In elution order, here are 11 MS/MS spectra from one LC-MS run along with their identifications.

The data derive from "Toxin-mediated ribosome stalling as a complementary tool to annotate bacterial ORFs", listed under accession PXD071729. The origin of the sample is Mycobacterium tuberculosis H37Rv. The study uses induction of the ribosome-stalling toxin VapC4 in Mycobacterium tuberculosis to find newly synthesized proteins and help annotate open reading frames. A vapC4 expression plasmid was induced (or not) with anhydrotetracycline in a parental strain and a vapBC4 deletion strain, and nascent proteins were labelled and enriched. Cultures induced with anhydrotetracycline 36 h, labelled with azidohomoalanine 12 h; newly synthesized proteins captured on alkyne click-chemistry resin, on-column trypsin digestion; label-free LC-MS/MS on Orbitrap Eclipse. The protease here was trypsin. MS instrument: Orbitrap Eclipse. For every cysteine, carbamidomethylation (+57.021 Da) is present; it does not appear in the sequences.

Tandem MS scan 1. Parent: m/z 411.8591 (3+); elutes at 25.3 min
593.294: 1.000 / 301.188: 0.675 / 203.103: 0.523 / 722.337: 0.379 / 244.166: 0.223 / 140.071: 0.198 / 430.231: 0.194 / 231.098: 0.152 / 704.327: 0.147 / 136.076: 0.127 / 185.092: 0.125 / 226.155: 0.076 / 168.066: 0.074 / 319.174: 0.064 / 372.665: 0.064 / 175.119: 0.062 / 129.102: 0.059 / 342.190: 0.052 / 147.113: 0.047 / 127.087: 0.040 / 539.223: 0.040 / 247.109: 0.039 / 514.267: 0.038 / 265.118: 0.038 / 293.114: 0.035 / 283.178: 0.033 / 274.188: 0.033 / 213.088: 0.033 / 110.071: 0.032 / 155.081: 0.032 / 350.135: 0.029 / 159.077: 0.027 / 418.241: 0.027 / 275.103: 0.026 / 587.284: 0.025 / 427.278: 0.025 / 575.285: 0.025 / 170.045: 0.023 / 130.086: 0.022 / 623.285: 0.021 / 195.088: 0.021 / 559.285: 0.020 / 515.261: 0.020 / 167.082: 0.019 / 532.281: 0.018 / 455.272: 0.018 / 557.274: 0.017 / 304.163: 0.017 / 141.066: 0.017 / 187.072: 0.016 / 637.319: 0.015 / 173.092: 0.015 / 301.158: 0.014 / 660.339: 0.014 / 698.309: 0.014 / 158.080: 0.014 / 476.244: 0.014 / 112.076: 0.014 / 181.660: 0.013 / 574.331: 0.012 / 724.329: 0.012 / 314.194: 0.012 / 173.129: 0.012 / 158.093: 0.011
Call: HGQTDYNVGSR
Estimated probability: 0.90
Next best: -
Marked peaks:
  110.071 immonium H
  136.076 immonium Y
  158.093 y1-NH3
  175.119 y1
  195.088 b2
  301.158 y3-H2O
  319.174 y3
  418.241 y4
  514.267 y5-H2O
  515.261 y5-NH3
  532.281 y5
  539.223 b5
Further peaks fit a co-eluting peptide: TEYEGPK/2 at m/z 412.20, with y1 147.113, b2 231.098, y2 244.166, y3 301.188, y4 430.231, y5 593.294, y6 722.337

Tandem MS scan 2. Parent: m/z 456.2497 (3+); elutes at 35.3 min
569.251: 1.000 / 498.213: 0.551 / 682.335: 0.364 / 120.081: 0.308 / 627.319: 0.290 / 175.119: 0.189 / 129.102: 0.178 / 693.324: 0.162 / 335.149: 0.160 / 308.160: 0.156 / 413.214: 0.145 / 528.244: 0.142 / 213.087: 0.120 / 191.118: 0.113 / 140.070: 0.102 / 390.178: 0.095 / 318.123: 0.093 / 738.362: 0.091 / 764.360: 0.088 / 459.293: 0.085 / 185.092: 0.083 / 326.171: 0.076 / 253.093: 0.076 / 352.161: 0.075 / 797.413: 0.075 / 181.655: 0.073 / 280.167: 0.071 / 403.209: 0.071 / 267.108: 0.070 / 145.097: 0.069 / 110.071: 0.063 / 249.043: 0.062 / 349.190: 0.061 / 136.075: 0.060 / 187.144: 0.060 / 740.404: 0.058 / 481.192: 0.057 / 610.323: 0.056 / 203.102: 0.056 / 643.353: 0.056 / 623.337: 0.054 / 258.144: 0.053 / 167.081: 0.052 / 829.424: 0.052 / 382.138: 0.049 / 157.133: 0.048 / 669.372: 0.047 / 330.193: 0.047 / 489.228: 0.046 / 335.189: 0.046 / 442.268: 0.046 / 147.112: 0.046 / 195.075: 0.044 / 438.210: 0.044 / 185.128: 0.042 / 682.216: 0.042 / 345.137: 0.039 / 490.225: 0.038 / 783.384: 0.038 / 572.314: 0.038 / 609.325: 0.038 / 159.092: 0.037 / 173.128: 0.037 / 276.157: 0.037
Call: KLAEQGLVDHEK
Estimated probability: 0.99
Next best: -
Marked peaks:
  110.071 immonium H
  129.102 y1-H2O
  147.112 y1
  258.144 y2-H2O
  276.157 y2
  413.214 y3
  442.268 b4
  528.244 y4
  609.325 b6-H2O
  610.323 b6-NH3
  627.319 y5
  740.404 y6
  797.413 y7
Further peaks fit a co-eluting peptide: ETIAYCR/2 at m/z 456.72, with y1 175.119, y2 335.149, y3 498.213, y4 569.251, y5 682.335, y6 783.384

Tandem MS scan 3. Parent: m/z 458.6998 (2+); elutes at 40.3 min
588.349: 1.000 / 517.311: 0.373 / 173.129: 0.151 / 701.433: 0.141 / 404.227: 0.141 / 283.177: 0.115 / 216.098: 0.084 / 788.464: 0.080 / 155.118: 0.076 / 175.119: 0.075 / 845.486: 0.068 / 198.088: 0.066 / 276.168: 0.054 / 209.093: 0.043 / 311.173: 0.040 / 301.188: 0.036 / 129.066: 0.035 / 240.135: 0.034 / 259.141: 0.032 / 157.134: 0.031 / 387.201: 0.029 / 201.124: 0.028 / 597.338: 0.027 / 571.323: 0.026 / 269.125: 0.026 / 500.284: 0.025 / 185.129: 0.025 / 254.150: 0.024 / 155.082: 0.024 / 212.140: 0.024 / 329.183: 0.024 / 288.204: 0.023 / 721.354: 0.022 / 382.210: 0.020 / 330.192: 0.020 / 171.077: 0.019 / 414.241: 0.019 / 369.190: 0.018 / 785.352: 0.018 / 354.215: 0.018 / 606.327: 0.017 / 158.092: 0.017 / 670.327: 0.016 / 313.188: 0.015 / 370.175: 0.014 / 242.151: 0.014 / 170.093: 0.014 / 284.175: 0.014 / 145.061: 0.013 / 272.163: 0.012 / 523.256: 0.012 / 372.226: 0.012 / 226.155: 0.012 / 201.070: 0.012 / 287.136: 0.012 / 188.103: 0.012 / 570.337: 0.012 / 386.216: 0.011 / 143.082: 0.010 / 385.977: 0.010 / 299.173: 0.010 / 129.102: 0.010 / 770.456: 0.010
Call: MDFAM[Oxidation]SAK
Estimated probability: 0.90
Next best: -
Marked peaks:
  129.102 y1-H2O
  201.124 y2-NH3
  523.256 y5
  606.327 y6-CH4SO
  670.327 y6
  721.354 y7-CH4SO
  785.352 y7

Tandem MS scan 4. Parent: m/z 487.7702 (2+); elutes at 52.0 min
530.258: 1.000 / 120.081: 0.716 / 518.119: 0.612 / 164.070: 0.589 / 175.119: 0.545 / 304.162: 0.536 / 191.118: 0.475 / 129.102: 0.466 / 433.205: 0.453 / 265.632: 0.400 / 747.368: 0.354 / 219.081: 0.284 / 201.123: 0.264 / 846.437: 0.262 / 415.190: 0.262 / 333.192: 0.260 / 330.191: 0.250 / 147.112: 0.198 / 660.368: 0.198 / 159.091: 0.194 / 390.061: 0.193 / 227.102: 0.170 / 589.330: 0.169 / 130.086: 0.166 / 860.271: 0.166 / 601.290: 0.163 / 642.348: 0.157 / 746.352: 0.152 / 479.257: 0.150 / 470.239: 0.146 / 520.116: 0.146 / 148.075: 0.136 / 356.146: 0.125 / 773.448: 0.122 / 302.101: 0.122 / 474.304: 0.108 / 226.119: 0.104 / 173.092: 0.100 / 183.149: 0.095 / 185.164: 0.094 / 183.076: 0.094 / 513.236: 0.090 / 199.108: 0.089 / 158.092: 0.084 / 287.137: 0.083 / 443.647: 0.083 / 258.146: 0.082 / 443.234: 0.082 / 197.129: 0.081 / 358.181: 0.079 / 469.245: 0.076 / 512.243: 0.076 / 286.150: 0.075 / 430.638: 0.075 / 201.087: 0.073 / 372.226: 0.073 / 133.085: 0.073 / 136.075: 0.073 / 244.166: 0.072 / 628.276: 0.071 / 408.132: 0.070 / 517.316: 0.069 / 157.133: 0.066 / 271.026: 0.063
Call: KVDDALWK
Estimated probability: 0.90
Next best: -
Marked peaks:
  129.102 y1-H2O
  130.086 y1-NH3
  147.112 y1
  159.091 immonium W
  333.192 y2
  479.257 parent-NH3^2
  517.316 y4
  642.348 b6
  747.368 y6
  846.437 y7

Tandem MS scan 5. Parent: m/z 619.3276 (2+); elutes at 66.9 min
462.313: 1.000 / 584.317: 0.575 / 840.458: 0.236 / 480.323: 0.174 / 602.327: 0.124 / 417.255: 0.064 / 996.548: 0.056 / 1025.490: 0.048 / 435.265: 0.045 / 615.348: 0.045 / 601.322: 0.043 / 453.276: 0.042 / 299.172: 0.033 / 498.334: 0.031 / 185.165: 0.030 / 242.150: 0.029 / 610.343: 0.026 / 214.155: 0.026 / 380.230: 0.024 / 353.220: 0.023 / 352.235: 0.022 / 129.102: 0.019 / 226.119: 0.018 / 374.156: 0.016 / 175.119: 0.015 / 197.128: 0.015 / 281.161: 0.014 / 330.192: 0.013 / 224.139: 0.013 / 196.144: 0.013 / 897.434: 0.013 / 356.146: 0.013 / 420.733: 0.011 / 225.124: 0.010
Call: LVGATTLDEYR
Estimated probability: 0.90
Next best: -
Marked peaks:
  175.119 y1
  185.165 a2
  897.434 y7
  1025.490 y9
Further peaks fit a co-eluting peptide: QLGVPQPETLR/2 at m/z 619.35, with b2 242.150, b3 299.172, y5 615.348, y7 840.458, y9 996.548

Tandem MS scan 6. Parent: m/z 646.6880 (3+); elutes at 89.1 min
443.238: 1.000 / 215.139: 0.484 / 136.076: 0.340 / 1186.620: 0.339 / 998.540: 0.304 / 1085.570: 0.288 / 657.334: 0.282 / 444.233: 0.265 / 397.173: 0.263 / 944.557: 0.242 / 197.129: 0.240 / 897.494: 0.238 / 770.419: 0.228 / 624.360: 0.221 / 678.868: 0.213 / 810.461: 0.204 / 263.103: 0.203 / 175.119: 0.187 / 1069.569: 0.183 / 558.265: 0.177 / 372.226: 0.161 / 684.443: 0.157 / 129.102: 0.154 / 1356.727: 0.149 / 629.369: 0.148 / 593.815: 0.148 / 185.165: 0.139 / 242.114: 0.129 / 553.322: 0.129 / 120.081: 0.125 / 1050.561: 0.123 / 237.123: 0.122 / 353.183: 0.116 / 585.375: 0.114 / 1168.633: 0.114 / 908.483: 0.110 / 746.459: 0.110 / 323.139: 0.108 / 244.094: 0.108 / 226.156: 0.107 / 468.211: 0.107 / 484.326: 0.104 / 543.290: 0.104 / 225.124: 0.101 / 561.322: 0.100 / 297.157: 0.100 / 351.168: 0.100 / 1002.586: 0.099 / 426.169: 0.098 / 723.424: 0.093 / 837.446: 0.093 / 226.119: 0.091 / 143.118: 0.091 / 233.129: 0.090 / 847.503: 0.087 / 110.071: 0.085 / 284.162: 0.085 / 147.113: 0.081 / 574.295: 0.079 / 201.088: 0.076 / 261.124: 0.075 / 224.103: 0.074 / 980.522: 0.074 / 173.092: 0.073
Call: GTTYPKPPVGAVIVDPNGR
Estimated probability: 0.90
Next best: -
Marked peaks:
  136.076 immonium Y
  175.119 y1
  242.114 b3-H2O
  443.238 y4
  558.265 y5
  657.334 y6
  770.419 y7
  980.522 b10-H2O
  998.540 b10
  1069.569 b11
  1168.633 b12
Further peaks fit a co-eluting peptide: EIGDAVGLTSTSSVAHQLR/3 at m/z 647.67, with y4 553.322, y5 624.360, y6 723.424, y7 810.461, y8 897.494, y10 1085.570, y11 1186.620, y13 1356.727

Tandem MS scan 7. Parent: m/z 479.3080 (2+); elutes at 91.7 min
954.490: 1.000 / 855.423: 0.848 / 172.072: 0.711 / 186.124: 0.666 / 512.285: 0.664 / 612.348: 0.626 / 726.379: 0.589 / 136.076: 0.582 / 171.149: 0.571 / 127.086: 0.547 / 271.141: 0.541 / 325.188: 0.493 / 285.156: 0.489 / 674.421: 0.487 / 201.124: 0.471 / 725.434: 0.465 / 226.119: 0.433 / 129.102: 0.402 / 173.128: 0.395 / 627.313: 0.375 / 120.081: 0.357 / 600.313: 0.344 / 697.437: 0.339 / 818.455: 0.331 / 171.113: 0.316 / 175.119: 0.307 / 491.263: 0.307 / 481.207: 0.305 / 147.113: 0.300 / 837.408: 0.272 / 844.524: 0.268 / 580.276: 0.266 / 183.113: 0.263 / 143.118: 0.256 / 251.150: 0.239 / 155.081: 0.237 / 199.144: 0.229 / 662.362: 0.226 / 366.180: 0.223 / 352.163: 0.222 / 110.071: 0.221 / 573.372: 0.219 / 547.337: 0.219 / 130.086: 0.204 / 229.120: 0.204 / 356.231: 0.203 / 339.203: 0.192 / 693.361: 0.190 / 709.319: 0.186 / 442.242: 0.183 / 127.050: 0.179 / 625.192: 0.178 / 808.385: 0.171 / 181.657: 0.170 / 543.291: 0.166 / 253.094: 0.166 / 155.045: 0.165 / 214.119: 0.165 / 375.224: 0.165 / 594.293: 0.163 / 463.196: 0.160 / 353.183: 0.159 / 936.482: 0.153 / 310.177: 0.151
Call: LGLTATLIR
Estimated probability: 0.90
Next best: -
Marked peaks:
  143.118 a2
  171.113 b2
  175.119 y1
  573.372 y5
  674.421 y6
  844.524 y8
Further peaks fit a co-eluting peptide: LGNVVVEVDHLDK/3 at m/z 479.60, with y1 147.113, b3 285.156, y3 375.224, y4 512.285, y5 627.313, y6 726.379, y7 855.423, y8 954.490

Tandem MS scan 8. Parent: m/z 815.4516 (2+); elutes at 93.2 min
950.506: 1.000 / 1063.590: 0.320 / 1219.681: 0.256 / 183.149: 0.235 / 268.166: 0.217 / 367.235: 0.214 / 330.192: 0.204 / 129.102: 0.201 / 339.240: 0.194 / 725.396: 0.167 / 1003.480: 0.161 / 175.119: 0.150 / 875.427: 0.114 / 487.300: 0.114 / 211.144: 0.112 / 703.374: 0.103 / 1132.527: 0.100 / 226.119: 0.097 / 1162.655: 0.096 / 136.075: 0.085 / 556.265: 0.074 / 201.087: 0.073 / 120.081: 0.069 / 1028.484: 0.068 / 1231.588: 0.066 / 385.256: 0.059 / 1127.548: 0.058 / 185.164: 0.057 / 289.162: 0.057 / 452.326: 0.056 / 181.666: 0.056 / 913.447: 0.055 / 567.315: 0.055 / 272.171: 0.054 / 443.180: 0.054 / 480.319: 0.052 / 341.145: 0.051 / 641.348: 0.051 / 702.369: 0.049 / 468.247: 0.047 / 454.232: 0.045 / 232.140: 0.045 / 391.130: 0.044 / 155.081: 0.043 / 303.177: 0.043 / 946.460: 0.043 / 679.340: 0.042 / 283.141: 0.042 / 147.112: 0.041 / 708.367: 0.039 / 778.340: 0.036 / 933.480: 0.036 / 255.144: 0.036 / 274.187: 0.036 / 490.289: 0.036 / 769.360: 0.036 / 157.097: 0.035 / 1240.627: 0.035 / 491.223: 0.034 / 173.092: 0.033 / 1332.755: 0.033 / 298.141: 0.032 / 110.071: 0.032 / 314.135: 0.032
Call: AEPLGVLPQPNELPR
Estimated probability: 0.99
Next best: -
Marked peaks:
  129.102 internal-GV-CO
  157.097 internal-GV
  173.092 a2
  175.119 y1
  183.149 internal-PL-CO
  201.087 b2
  211.144 internal-PL
  226.119 internal-PQ
  255.144 y2-NH3
  268.166 internal-PLG
  272.171 y2
  298.141 b3
  341.145 internal-PNE
  367.235 internal-PLGV
  385.256 y3
  454.232 internal-PNEL
  468.247 b5
  480.319 internal-PLGVL
  567.315 b6
  679.340 internal-PQPNEL
  708.367 y6-NH3
  725.396 y6
  933.480 y8-NH3
  950.506 y8
  1063.590 y9
  1162.655 y10
  1219.681 y11
  1332.755 y12
Further peaks fit a co-eluting peptide: M[Oxidation]NELVDTTEMYLR/2 at m/z 815.88, with b3 391.130, y7 913.447, y9 1127.548, y10 1240.627

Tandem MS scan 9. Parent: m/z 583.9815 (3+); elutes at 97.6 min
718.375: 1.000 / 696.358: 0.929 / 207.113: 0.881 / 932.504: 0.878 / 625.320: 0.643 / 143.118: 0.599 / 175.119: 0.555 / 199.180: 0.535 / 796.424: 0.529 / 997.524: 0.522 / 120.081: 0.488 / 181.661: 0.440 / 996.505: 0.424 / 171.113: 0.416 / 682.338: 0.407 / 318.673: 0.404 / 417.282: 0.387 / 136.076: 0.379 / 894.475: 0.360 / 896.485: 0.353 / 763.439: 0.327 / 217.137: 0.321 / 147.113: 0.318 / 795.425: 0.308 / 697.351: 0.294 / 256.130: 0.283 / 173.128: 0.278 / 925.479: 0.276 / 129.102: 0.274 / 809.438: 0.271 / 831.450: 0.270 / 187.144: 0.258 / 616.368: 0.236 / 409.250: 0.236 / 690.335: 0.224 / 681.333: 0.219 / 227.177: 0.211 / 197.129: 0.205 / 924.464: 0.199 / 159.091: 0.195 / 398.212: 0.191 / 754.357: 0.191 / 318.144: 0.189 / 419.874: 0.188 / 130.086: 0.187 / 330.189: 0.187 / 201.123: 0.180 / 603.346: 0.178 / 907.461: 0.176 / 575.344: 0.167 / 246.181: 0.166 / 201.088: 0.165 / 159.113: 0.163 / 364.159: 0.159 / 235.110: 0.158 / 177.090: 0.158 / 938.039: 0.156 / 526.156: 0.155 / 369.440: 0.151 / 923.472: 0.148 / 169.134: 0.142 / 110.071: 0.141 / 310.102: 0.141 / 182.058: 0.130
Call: LLDNPTVTSIASEYVK
Estimated probability: 0.99
Next best: -
Marked peaks:
  129.102 y1-H2O
  130.086 y1-NH3
  136.076 immonium Y
  147.113 y1
  199.180 a2
  227.177 b2
  246.181 y2
  409.250 y3
  625.320 y5
  696.358 y6
  809.438 y7
  896.485 y8
  923.472 b9-H2O
  924.464 b9-NH3
  997.524 y9

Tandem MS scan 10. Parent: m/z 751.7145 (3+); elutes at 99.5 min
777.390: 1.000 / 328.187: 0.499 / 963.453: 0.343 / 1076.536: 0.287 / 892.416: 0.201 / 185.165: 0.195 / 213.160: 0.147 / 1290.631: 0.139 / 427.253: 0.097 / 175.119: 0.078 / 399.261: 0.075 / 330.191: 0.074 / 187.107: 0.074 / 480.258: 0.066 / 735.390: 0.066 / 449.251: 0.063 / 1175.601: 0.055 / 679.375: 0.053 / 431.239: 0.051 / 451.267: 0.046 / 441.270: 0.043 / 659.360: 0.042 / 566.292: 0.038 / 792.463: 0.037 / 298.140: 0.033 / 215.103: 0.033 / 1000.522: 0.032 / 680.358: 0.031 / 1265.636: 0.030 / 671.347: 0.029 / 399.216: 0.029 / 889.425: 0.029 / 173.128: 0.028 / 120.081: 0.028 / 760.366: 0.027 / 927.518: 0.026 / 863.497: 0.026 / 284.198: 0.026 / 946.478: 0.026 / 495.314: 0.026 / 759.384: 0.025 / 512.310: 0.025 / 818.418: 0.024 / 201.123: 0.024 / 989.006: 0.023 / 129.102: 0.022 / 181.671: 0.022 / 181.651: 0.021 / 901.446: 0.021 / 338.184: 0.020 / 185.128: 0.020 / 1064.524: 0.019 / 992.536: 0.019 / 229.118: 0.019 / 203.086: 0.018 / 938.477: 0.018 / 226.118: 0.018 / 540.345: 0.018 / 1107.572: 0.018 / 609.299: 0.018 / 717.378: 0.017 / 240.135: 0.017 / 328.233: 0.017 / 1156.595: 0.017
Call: STLEKDNTVGTDEALLDIYR
Estimated probability: 0.90
Next best: -
Marked peaks:
  175.119 y1
  338.184 y2
  451.267 y3
  566.292 y4
  679.375 y5
  792.463 y6
  863.497 y7
  889.425 b8
  992.536 y8
  1107.572 y9
  1265.636 y11
Further peaks fit a co-eluting peptide: VLDVLADPAEFASR/2 at m/z 751.90, with b2 213.160, b3 328.187, b4 427.253, y4 480.258, y5 609.299, y7 777.390, y8 892.416, y9 963.453, y10 1076.536, y11 1175.601, y12 1290.631

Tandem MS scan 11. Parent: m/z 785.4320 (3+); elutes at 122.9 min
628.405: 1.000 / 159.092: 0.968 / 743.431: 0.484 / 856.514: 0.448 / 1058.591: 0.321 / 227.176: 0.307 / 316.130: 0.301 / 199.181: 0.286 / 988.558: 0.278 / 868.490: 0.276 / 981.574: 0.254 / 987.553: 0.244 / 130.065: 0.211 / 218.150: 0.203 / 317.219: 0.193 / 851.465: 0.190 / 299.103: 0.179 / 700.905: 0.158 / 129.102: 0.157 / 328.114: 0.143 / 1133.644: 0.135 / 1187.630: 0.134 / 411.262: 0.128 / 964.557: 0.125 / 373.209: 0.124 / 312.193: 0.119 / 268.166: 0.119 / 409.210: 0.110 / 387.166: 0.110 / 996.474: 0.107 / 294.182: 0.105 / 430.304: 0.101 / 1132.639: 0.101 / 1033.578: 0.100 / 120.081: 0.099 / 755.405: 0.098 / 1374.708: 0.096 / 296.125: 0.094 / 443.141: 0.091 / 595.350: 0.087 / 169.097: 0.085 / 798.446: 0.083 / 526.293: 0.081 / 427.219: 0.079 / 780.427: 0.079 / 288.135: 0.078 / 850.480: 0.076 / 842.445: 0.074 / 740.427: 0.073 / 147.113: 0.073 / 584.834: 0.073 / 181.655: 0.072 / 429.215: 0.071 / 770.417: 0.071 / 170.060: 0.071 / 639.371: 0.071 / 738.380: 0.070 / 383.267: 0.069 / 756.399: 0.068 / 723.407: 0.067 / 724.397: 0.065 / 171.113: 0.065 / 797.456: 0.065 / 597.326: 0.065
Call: LLVTNAGAGAIWEAMLDPTLVAK
Estimated probability: 0.99
Next best: -
Marked peaks:
  129.102 y1-H2O
  147.113 y1
  159.092 immonium W
  171.113 internal-VA
  199.181 a2
  218.150 y2
  227.176 b2
  288.135 internal-WE-CO
  294.182 internal-PTL-H2O
  312.193 internal-PTL
  316.130 internal-WE
  317.219 y3
  387.166 internal-WEA
  411.262 internal-PTLV
  427.219 internal-LDPT
  429.215 internal-IWE
  430.304 y4
  595.350 b6-NH3
  628.405 y6
  723.407 b8-NH3
  740.427 b8
  743.431 y7
  770.417 y14-H2O^2
  780.427 b9-NH3
  797.456 b9
  850.480 b10-H2O
  851.465 b10-NH3
  856.514 y8
  868.490 b10
  964.557 b11-NH3
  981.574 b11
  987.553 y9
  988.558 y9 iso1
  1058.591 y10
  1187.630 y11